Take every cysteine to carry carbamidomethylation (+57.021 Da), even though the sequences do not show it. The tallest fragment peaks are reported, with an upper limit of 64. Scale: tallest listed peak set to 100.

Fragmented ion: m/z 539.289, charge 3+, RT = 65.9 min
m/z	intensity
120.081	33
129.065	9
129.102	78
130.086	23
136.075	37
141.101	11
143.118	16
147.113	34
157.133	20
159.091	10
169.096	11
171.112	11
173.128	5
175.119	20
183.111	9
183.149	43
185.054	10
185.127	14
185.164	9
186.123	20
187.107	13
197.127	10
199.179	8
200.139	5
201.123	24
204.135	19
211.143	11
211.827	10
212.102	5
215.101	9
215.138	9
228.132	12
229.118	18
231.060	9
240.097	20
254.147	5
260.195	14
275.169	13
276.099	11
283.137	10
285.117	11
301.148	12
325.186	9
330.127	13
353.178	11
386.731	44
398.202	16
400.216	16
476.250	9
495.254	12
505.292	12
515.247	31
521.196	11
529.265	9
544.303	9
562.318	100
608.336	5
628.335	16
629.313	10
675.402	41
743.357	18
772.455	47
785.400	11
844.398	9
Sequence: GKDVDIDTPIGSGTIK
Probability: 99%
Also possible: none close
Formula: C69H118N18O26
Intensity explained: 63%
Bond coverage: 12 of 15
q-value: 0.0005
Neutral mass: 1614.845 Da
Marked peaks: 562.318 is y_6, 129.102 is y_1-H2O, 772.455 is y_8, 386.731 is y_8^2+, 183.149 is internal PI-CO, 675.402 is y_7, 147.113 is y_1, 515.247 is b_5, 201.123 is y_4-NH3^2+, 130.086 is y_1-NH3, 186.123 is b_2, 229.118 is internal DI, 743.357 is b_7, 143.118 is internal IG-CO, 400.216 is b_4, 628.335 is b_6, 260.195 is y_2, 187.107 is internal DV-CO, 330.127 is internal DVD, 301.148 is b_3, 505.292 is y_5, 171.112 is internal IG, 211.143 is internal PI, 169.096 is b_2-NH3, 197.127 is internal TI-H2O, 283.137 is b_3-H2O, 544.303 is y_6-H2O, 215.138 is internal TI, 215.101 is internal DV, 844.398 is b_8

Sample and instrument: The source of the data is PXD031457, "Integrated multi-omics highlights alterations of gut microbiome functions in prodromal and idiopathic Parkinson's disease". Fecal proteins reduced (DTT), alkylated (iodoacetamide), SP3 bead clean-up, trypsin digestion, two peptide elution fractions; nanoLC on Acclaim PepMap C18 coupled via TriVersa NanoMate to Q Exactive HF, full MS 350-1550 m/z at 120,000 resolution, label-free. Sample details: organism: human gut metagenome; material: feces. The peptides result from digestion with trypsin. MS instrument: Q Exactive HF.